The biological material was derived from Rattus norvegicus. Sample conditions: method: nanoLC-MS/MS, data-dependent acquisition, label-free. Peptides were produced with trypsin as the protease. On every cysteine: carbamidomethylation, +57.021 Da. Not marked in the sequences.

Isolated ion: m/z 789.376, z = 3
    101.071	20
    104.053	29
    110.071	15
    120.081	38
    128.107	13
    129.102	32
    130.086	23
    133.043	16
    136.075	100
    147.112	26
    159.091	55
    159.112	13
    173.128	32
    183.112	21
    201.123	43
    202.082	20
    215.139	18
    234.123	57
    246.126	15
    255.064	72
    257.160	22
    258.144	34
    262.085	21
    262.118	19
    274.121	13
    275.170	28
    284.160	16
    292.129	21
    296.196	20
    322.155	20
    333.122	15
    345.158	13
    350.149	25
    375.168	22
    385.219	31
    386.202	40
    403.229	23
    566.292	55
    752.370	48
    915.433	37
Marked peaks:
ion	m/z
imm(Q)	101.07
imm(M)	104.05
y1-H2O	129.10
y1-NH3	130.09
imm(C(cam))	133.04
imm(Y)	136.08
y1	147.11
imm(W)	159.09
a2	173.13
b2-H2O	183.11
b2	201.12
SN internal	202.08
TI internal	215.14
CL-CO internal	246.13
y2-H2O	257.16
y2-NH3	258.14
TC internal	262.09
CL internal	274.12
y2	275.17
YQ internal	292.13
b3-H2O	296.20
YW-CO internal	322.16
SNM internal	333.12
CLA internal	345.16
YW internal	350.15
ITC internal	375.17
y3-H2O	385.22
y3-NH3	386.20
y3	403.23
y4	566.29
y5	752.37
y6	915.43
Ranking:
#1 VTITCLASSSVSNMYWYQQK [very likely, 90%]
Modifications: only the fixed ones
From protein: Ig-like domain-containing protein (ENSRNOG00000070183, A0A8I6A0D4)
Residues: 39-58
Order taken from the database: V1-T2, I3-M14